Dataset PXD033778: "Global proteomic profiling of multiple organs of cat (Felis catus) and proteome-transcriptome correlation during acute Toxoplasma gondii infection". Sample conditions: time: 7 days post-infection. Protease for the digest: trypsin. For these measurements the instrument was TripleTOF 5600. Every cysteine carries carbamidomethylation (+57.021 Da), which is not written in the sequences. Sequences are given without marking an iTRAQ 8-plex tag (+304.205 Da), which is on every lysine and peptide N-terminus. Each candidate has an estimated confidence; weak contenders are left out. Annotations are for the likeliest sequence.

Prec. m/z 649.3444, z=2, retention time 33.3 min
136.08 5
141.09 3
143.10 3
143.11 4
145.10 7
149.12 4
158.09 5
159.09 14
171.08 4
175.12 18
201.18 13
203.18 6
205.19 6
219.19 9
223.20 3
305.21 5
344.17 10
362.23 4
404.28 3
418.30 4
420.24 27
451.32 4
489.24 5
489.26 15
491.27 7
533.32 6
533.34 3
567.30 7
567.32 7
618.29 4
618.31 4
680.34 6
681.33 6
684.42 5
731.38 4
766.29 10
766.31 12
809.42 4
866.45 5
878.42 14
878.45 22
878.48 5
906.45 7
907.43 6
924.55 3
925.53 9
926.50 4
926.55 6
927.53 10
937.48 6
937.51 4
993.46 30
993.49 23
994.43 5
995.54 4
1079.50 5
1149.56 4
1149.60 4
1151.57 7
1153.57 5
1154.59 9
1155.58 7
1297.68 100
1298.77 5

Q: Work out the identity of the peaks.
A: 158.09 (y1-NH3); 159.09 (imm W); 175.12 (y1); 305.21 (tag ion); 344.17 (y2-NH3); 420.24 (b1); 489.26 (y4); 567.32 (b2); 618.31 (y5); 731.38 (y6); 809.42 (b4); 866.45 (b5); 878.45 (y7); 937.48 (b6); 1297.68 (prec)

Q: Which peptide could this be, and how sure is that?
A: {"DFIEGAWR": "99%"}

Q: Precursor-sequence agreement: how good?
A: m/z calculated: 649.3457. Resulting error: -2.1 ppm.

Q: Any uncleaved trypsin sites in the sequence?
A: It has none.

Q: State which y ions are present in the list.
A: y1, y4, y5, y6 and y7.

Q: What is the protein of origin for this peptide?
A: Aromatic amino acid beta-eliminating lyase/threonine aldolase domain-containing protein (THA1, A0ABI7ZX10), residues 248 to 255.